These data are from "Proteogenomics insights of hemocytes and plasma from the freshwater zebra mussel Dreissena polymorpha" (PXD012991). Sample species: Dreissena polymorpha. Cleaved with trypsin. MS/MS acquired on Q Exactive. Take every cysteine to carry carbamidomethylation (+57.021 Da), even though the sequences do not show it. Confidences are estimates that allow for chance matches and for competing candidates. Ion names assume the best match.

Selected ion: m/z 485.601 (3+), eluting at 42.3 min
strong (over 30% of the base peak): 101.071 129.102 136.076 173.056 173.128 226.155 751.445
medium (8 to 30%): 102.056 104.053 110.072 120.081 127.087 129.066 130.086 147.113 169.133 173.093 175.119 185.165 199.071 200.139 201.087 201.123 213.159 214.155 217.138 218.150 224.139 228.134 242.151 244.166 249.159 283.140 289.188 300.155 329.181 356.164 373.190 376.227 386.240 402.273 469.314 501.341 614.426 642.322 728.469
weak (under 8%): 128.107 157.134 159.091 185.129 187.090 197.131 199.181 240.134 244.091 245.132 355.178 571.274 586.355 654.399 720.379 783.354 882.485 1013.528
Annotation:
- 147.11: y1 +K
- 244.17: y2 +P
- 469.31: y4 +PK
- 654.40: y6 +GQ
- 751.45: y7 +P
- 376.23: y7++
- 882.49: y8 +M
- 1013.53: y9 +M
- 201.12: b2 +TV
- 329.18: b3 +Q
- 129.10: y1-H2O
- 130.09: y1-NH3
- 226.16: y2-H2O
- 173.13: a2
- 283.14: int. PGQ
- 373.19: int. QLM
- 101.07: immonium Q
- 104.05: immonium M
Assignment: TVQLMMPGQPKPK 99%
PTMs: none; Molecular formula: C64H111N17O17S2; Monoisotopic mass: 1453.7785 Da; Source protein: Protein Sur-8 homolog (DPMN_000923, A0A9D4RSK7); Neutral mass: 1453.781 Da; Stretches of unproven order: T1-V2, G8-Q9, P10-K11